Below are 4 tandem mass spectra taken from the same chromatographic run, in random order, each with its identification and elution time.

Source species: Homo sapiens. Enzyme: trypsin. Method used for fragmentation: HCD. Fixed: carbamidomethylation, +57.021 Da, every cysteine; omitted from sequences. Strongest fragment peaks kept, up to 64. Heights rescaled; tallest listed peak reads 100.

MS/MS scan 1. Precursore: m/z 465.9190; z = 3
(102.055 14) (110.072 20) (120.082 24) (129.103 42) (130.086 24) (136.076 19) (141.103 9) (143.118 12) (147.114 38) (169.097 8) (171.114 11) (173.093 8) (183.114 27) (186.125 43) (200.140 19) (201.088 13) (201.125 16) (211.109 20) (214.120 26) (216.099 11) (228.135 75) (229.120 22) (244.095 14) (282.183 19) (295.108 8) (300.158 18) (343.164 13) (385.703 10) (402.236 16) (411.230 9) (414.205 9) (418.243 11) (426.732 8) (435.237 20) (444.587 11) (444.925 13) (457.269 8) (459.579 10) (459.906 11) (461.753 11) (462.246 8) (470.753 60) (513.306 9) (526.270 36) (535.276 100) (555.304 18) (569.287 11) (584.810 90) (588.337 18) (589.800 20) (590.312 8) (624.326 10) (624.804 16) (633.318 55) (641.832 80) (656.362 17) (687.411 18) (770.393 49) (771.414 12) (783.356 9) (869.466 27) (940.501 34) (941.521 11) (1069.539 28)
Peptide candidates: {"LNVEAVNTHRDK": "99%"}
Peaks accounted for: 102.055 = immonium E | 110.072 = immonium H | 129.103 = y1-H2O | 130.086 = y1-NH3 | 143.118 = internal AV-CO | 147.114 = y1 | 171.114 = internal AV | 173.093 = internal EA-CO | 186.125 = internal NV-CO | 200.140 = a2 | 201.088 = internal EA | 201.125 = internal VE-CO | 211.109 = b2-NH3 | 214.120 = internal NV | 216.099 = internal NT | 228.135 = b2 | 229.120 = internal VE | 300.158 = internal VEA | 343.164 = internal NVE | 385.703 = y6 2+ | 418.243 = y3 | 435.237 = y7 2+ | 461.753 = y8-H2O 2+ | 462.246 = y8-NH3 2+ | 470.753 = y8 2+ | 526.270 = y9-H2O 2+ | 535.276 = y9 2+ | 555.304 = y4 | 584.810 = y10 2+ | 633.318 = y11-NH3 2+ | 641.832 = y11 2+ | 770.393 = y6 | 869.466 = y7 | 940.501 = y8 | 1069.539 = y9
RT (min): 18.2

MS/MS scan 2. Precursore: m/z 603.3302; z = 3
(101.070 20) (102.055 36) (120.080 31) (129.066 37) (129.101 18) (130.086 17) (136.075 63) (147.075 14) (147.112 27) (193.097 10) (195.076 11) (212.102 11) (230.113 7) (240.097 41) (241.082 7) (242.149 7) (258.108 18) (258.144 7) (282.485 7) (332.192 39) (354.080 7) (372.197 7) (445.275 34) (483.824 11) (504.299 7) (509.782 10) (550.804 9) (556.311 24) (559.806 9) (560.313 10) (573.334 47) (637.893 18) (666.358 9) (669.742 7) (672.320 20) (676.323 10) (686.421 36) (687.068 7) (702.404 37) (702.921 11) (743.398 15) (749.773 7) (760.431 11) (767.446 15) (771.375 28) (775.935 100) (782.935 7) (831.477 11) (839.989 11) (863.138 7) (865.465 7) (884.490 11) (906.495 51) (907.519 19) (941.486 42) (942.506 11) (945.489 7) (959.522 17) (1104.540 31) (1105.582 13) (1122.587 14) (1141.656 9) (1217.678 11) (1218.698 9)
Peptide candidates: {"EQFERVLGYIQLGQK": "99%"}
Peaks accounted for: 101.070 = immonium Q | 102.055 = a1 | 120.080 = immonium F | 129.101 = y1-H2O | 130.086 = y1-NH3 | 136.075 = immonium Y | 147.112 = y1 | 230.113 = a2 | 240.097 = b2-H2O | 241.082 = b2-NH3 | 242.149 = internal IQ | 258.108 = b2 | 258.144 = y2-NH3 | 332.192 = y3 | 445.275 = y4 | 556.311 = y5-NH3 | 560.313 = y14 3+ | 573.334 = y5 | 686.421 = y6 | 702.404 = y12 2+ | 771.375 = b6-H2O | 775.935 = y13 2+ | 906.495 = y8 | 941.486 = b8-H2O | 1104.540 = b9-H2O
RT (min): 45.8

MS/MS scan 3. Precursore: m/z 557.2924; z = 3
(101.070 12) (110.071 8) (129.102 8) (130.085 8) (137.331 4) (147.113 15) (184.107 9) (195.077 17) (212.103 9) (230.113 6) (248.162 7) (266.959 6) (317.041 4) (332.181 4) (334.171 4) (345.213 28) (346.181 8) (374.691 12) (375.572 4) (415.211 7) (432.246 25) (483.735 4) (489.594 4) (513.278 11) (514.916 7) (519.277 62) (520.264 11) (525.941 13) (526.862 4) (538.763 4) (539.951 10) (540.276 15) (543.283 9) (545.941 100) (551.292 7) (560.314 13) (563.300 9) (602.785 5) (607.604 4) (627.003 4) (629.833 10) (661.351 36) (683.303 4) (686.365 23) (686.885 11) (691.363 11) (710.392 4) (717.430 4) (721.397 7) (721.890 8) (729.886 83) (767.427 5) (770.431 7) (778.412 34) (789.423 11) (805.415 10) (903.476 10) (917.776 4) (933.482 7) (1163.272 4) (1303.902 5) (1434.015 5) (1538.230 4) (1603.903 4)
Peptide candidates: {"NPSLRAQGGQTQSPTK": "99%"}
Peaks accounted for: 101.070 = immonium Q | 129.102 = y1-H2O | 130.085 = y1-NH3 | 147.113 = y1 | 184.107 = a2 | 195.077 = b2-NH3 | 212.103 = b2 | 230.113 = internal QT | 248.162 = y2 | 345.213 = y3 | 432.246 = y4 | 519.277 = y15 3+ | 543.283 = y5-NH3 | 551.292 = parent-H2O 3+ | 560.314 = y5 | 629.833 = y12 2+ | 661.351 = y6 | 686.365 = y13 2+ | 729.886 = y14 2+ | 767.427 = b7 | 778.412 = y15 2+ | 789.423 = y7
RT (min): 14.2

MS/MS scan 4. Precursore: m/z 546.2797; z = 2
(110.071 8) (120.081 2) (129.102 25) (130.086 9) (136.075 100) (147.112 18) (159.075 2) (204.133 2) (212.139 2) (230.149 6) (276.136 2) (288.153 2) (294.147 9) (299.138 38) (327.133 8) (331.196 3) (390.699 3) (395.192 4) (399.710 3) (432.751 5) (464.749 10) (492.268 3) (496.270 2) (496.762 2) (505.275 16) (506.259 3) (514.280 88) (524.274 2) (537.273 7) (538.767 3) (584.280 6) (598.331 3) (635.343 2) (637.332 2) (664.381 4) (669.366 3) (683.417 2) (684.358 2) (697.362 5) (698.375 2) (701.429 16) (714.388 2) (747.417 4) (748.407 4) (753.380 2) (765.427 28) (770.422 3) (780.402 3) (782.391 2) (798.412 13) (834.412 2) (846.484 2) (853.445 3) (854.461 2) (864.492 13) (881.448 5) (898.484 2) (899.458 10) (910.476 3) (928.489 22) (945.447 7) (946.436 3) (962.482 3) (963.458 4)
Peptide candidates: {"YYTRITM(+15.99)K": "99%"}
Peaks accounted for: 129.102 = y1-H2O | 130.086 = y1-NH3 | 136.075 = immonium Y | 147.112 = y1 | 230.149 = y2-CH4SO | 276.136 = y2-H2O | 294.147 = y2 | 299.138 = a2 | 327.133 = b2 | 331.196 = y3-CH4SO | 395.192 = y3 | 399.710 = b6 2+ | 432.751 = y7-CH4SO 2+ | 464.749 = y7 2+ | 514.280 = parent-CH4SO 2+ | 537.273 = parent-H2O 2+ | 584.280 = b4 | 664.381 = y5 | 669.366 = a5 | 697.362 = b5 | 701.429 = y6-CH4SO | 747.417 = y6-H2O | 748.407 = y6-NH3 | 765.427 = y6 | 770.422 = a6 | 780.402 = b6-H2O | 798.412 = b6 | 864.492 = y7-CH4SO | 881.448 = b7-CH4SO | 910.476 = y7-H2O | 928.489 = y7 | 945.447 = b7
RT (min): 17.0